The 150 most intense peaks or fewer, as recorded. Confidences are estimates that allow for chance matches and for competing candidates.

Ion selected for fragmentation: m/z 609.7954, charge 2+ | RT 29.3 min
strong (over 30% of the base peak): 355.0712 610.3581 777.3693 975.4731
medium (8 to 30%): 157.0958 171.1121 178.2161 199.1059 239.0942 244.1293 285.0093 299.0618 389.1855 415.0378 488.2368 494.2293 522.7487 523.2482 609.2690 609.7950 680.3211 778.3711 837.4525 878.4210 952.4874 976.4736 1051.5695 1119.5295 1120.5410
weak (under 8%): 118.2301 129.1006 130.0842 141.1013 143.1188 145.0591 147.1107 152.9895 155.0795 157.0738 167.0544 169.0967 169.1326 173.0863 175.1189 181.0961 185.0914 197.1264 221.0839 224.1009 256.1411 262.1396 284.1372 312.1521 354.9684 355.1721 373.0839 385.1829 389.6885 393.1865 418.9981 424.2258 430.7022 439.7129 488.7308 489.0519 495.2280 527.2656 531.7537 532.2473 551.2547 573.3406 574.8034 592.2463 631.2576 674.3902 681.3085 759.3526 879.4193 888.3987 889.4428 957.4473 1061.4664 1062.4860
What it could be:
- VGSPTPWTMDK, very high, 99%
Modified residues: none | Mass error: +1.0 ppm | Intensity explained: 46% | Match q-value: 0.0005 | Protein: Uncharacterized protein (I4F81_003210, A0ACC3BSY8) | Position in protein: 132-142 | Precursor neutral mass: 1217.576 Da | Order not fixed by the main ion series: none
Fragment assignments: 147.1107 y1 +K, 262.1396 y2 +D, 393.1865 y3 +M, 494.2293 y4 +T, 680.3211 y5 +W, 777.3693 y6 +P, 389.1855 y6++, 878.4210 y7 +T, 439.7129 y7++, 975.4731 y8 +P, 488.2368 y8++, 1062.4860 y9 +S, 531.7537 y9++, 1119.5295 y10 +G, 157.0958 b2 +VG, 244.1293 b3 +S, 957.4473 b9, 130.0842 y1-NH3, 759.3526 y6-H2O, 430.7022 y7-H2O++, 522.7487 y9-H2O++, 551.2547 y10-H2O++, 424.2258 b5-H2O, 129.1006 a2, 609.7950 p++, 185.0914 int. SP, 631.2576 int. PWTMD, 389.6885 y6++ isotope, 495.2280 y4 isotope, 523.2482 y9-H2O++ isotope, 778.3711 y6 isotope, 879.4193 y7 isotope, 976.4736 y8 isotope, 1120.5410 y10 isotope

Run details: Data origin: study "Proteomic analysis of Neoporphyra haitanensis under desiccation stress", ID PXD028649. The sample under study is from Pyropia haitanensis. Sample conditions: material: thalli; treatment: desiccation to 5% relative water content. Digested with trypsin. The peptide ions were fragmented by HCD; the mass spectrometer was Orbitrap Fusion Lumos.